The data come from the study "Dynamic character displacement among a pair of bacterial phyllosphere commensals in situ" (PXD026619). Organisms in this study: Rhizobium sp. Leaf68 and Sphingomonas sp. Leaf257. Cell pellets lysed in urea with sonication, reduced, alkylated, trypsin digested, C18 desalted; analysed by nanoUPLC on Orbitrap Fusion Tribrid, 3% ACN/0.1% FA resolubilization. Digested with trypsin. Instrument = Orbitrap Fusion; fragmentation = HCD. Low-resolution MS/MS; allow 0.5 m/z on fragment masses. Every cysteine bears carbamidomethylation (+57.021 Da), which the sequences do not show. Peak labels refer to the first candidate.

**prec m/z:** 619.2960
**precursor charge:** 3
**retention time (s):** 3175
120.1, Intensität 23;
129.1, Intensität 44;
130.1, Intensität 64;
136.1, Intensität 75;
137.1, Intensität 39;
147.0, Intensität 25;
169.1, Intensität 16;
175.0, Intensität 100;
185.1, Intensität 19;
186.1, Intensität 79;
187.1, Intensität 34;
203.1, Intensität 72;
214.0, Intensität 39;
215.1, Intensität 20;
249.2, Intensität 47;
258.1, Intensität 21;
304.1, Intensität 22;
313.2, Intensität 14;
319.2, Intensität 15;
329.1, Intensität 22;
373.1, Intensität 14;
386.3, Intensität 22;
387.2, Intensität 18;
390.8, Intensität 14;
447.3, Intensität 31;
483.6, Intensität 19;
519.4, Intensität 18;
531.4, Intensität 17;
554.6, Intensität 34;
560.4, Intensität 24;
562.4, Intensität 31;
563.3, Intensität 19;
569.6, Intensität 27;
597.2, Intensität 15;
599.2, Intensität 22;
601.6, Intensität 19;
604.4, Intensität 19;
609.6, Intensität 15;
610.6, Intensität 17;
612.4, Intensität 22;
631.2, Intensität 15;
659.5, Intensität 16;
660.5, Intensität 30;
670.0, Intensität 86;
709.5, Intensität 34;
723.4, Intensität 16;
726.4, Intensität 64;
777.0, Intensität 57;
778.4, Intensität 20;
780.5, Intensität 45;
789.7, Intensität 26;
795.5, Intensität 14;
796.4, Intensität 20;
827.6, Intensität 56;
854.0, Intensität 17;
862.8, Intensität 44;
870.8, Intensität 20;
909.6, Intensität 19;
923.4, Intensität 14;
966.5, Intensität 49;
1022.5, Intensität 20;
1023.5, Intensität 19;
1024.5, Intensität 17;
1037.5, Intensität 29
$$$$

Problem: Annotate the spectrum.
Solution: {"175.0": "a2", "670.0": "y13^2", "203.1": "b2", "726.4": "y14^2", "777.0": "y15^2", "827.6": "y16^2", "966.5": "y9", "780.5": "y7", "129.1": "y1-H2O", "862.8": "y17^2", "554.6": "y11^2", "709.5": "y6", "562.4": "y5", "447.3": "y4", "1037.5": "y10", "147.0": "y1", "120.1": "Imm-F", "304.1": "b3", "612.4": "y12^2", "909.6": "y8", "185.1": "b2-H2O", "519.4": "y10^2", "854.0": "y17-H2O^2", "319.2": "y3", "390.8": "y7^2"}

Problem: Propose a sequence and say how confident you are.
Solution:
1) MATTIDDAAGEAFDKTAK: 99%

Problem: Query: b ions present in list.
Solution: b2 and b3.

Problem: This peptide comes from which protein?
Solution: tRNA N6-adenosine threonylcarbamoyltransferase (tsaD, A0A147IWQ5, Sphingomonas sanguinis), residues 154 to 171.

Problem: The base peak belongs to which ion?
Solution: Ion a2 is the peak at m/z 175.0: the first 2 residues (MA), charge 1+, minus CO.

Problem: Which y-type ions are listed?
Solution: y1, y3, y4, y5, y6, y7, y8, y9, y10, y11, y12, y13, y14, y15, y16 and y17.